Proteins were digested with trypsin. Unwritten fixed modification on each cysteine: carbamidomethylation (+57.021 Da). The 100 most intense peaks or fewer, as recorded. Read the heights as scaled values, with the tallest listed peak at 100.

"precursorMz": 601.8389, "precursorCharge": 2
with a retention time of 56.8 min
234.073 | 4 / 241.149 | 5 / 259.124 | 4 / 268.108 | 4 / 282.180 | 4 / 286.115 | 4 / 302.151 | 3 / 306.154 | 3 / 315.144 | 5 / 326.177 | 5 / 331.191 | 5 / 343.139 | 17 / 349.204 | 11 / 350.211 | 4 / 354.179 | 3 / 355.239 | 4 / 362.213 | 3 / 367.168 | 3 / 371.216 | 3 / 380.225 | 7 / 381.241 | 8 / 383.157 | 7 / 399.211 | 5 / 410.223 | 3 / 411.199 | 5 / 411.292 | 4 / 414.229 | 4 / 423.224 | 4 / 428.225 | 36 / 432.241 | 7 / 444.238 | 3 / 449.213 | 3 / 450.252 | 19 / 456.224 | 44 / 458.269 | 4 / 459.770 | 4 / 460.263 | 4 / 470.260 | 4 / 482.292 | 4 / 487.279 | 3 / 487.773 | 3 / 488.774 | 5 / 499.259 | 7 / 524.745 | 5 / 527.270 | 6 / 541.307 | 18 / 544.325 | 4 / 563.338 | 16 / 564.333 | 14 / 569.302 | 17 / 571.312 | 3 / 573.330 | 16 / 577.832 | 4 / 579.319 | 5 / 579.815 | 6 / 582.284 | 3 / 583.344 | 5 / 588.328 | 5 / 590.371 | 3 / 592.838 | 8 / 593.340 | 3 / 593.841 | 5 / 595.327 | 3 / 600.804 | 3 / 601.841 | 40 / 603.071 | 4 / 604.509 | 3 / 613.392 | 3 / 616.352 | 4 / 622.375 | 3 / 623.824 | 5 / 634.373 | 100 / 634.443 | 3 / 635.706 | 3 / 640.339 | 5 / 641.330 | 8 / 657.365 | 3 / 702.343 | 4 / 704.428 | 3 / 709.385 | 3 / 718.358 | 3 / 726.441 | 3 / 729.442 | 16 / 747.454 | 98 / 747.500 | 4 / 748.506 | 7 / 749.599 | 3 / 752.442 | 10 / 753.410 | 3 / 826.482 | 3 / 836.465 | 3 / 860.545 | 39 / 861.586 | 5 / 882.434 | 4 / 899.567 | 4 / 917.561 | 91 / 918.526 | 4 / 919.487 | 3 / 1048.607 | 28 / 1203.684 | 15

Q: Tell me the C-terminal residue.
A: Lysine (K)

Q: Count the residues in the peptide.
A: 12 residues long.

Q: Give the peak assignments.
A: 349.204 (y3 +TTK), 450.252 (y4 +T), 563.338 (y5 +L), 634.373 (y6 +A), 747.454 (y7 +L), 860.545 (y8 +L), 917.561 (y9 +G), 1048.607 (y10 +M), 573.330 (y11++ +P), 286.115 (b3 +GPM), 343.139 (b4 +G), 456.224 (b5 +L), 569.302 (b6 +L), 640.339 (b7 +A), 331.191 (y3-H2O), 432.241 (y4-H2O), 616.352 (y6-H2O), 729.442 (y7-H2O), 899.567 (y9-H2O), 564.333 (y11-H2O++), 268.108 (b3-H2O), 836.465 (b9-H2O), 315.144 (a4), 592.838 (precursor-H2O++), 601.841 (precursor++), 302.151 (internal-MGL), 411.292 (internal-LLAL), 350.211 (y3 M+1), 593.340 (precursor-H2O++ M+1)

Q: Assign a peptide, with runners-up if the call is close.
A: GPMGLLALTTTK (high, 99%)

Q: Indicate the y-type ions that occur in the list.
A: y3, y4, y5, y6, y7, y8, y9, y10 and y11.

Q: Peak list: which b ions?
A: b3, b4, b5, b6 and b7.

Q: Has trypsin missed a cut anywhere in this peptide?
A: No.

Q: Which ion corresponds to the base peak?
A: m/z 634.373 is due to y6, that is, the last 6 residues (ALTTTK), charge 1+.